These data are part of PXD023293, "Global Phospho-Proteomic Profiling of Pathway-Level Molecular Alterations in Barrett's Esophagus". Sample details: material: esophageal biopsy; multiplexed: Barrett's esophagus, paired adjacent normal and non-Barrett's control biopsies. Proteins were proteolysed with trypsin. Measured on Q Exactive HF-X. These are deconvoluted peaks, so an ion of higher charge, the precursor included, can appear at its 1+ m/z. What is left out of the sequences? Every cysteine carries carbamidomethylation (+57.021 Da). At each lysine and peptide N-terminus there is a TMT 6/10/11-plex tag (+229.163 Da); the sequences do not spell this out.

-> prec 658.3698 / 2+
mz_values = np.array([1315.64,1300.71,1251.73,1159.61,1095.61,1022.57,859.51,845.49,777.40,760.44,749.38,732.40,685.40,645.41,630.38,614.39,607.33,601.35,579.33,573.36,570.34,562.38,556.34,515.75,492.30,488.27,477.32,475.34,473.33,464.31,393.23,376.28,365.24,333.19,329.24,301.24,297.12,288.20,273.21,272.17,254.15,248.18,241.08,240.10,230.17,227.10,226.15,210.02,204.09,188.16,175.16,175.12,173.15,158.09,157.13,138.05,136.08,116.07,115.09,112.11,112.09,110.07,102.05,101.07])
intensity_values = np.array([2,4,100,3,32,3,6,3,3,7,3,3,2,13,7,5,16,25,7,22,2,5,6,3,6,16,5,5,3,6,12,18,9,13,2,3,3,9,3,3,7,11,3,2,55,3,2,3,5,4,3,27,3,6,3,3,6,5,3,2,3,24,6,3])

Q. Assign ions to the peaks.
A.
imm Y	136.08
cleaved tag	230.17
a1	365.24
y1	376.28
b1	393.23
a2	464.31
y2	475.34
b2	492.30
y3	562.38
a3	579.33
b3	607.33
y4-CH4SO	645.41
y5-CH4SO	760.44
b5-CH4SO	777.40
y6-CH4SO	859.51

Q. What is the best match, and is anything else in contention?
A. YVDM(+15.99)SVK
Estimated probability: 99%
Other contenders: none in contention